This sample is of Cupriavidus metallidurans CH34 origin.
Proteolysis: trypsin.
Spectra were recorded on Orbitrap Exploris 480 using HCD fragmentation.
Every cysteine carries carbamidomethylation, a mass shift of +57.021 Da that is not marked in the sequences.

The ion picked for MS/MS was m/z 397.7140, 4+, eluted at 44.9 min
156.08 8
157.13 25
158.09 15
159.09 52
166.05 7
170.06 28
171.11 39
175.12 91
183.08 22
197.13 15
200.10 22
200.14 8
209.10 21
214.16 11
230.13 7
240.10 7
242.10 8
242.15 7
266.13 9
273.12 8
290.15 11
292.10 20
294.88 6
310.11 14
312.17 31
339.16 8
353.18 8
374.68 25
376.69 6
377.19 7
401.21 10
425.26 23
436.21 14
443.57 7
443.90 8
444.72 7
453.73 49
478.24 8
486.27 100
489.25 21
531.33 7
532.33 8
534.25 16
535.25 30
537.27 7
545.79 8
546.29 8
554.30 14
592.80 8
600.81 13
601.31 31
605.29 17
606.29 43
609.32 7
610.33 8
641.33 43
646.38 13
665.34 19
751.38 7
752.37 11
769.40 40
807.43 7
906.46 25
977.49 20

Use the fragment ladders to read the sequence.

Precursor m/z = 397.7140, charge = 4+, neutral mass = 1586.827 Da.

y-ion ladder, read starting at the C-terminus, from H2O plus a proton (19.018):
y1 175.12: +156.10 = R
y2 312.17: +137.05 = H
y3 425.26: +113.09 = L/I
y4 554.30: +129.04 = E
y5 641.33: +87.03 = S
y6 769.40: +128.07 = Q
y7 906.46: +137.06 = H
y8 977.49: +71.03 = A
Going from the last y ion to the whole peptide (MH+): 610.34 = a gap that this step does not resolve

The b ions, taken from the N-terminus, build up from a proton (1.007):
b2 171.11: +170.10 = a gap that could be A + V, or G + L/I
b3 242.15: +71.04 = A

Joining the ladders at b 242.15 and y 977.49: 369.20 = a gap that this step does not resolve

These singly charged ions give only part of the sequence: [gap 170.10]A[gap 369.20]AHQSELHR. L stands for leucine or isoleucine, which have the same mass.

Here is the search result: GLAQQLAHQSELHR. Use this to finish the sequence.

GL accounts for the 170.10 gap (calc. 170.106).
QQL accounts for the 369.20 gap (calc. 369.201).
The whole peptide comes to 1586.828 Da, against 1586.827 measured.

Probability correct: 0.99
Interpreted peaks: 175.12 [y1], 312.17 [y2], 425.26 [y3], 554.30 [y4], 641.33 [y5], 769.40 [y6], 906.46 [y7], 453.73 [y7^2], 977.49 [y8], 489.25 [y8^2], 545.79 [y9^2], 171.11 [b2], 242.15 [b3], 158.09 [y1-17], 537.27 [y4-17], 751.38 [y6-18], 752.37 [y6-17], 376.69 [y6-17^2], 444.72 [y7-18^2], 600.81 [y10-18^2], 601.31 [y10-17^2], 665.34 [y11-17^2], 353.18 [b4-17], 214.16 [a3], 200.10 [internal AQ], 209.10 [internal AH], 266.13 [internal HQ], 546.29 [y9^2 isotope]